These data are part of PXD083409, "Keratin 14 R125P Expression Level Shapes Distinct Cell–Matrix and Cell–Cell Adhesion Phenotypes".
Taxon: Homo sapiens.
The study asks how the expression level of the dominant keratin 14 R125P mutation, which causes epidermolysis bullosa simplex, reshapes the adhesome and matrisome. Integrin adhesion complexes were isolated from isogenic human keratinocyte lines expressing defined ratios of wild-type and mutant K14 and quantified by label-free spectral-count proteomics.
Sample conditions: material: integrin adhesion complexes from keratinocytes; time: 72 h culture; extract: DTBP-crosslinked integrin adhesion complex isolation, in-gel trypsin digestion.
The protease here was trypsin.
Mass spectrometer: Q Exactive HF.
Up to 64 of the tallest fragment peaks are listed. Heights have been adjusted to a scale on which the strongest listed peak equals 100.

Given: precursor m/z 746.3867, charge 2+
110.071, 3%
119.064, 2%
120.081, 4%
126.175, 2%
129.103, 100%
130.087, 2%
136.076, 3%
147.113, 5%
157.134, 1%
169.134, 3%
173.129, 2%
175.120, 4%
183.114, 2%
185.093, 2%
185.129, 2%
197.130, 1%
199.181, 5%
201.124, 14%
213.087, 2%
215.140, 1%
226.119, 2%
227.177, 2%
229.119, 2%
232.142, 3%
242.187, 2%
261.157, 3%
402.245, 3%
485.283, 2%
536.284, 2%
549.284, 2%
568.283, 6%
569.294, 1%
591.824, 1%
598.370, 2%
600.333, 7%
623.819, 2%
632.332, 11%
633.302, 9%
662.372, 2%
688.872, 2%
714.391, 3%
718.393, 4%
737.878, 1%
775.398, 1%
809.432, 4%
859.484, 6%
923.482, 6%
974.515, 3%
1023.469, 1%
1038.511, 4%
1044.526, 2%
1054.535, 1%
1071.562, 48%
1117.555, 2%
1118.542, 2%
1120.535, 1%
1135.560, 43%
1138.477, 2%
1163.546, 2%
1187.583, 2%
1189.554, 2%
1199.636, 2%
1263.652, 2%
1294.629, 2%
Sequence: DIKPDNFLM[+15.9949]GIGR 99%
Formula: C65H106N18O20S
Share of listed intensity explained: 52%
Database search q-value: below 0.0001
Protein match: Casein kinase I isoform alpha (CSNK1A1, P48729)
Position in protein: 136-148
Species: Homo sapiens
Measured neutral mass: 1490.759 Da
Assigned peaks: 175.12 -> y1, 232.14 -> y2, 402.25 -> y4, 549.28 -> y5, 662.37 -> y6, 809.43 -> y7, 923.48 -> y8, 1038.51 -> y9, 1135.56 -> y10, 568.28 -> y10(2+), 1263.65 -> y11, 632.33 -> y11(2+), 688.87 -> y12(2+), 229.12 -> b2, 569.29 -> b5, 485.28 -> y5-CH4SO, 598.37 -> y6-CH4SO, 859.48 -> y8-CH4SO, 974.52 -> y9-CH4SO, 1071.56 -> y10-CH4SO, 1117.56 -> y10-H2O, 1118.54 -> y10-NH3, 536.28 -> y10-CH4SO(2+), 600.33 -> y11-CH4SO(2+), 623.82 -> y11-NH3(2+), 201.12 -> a2, 714.39 -> precursor-CH4SO(2+), 737.88 -> precursor-NH3(2+), 120.08 -> F immonium